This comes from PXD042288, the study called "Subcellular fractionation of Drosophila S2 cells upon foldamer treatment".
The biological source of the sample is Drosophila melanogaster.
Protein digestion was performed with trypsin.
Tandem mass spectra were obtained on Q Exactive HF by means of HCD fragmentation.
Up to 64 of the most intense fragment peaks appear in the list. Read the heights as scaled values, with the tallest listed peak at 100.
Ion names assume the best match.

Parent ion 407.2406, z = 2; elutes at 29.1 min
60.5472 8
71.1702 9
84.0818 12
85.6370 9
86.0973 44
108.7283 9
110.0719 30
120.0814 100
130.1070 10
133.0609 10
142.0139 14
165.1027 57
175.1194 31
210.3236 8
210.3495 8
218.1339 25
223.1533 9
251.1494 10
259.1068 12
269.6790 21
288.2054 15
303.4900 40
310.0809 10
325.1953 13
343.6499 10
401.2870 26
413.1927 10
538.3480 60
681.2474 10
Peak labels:
y1 175.1194
y2 288.2054
y3 401.2870
b4 413.1927
imm. L/I 86.0973
imm. H 110.0719
imm. F 120.0814
Suggested sequence: AGHFILR
P(correct): 55%
Other candidates: AGFHILR (prob. 25%)
Measured neutral mass: 812.467 Da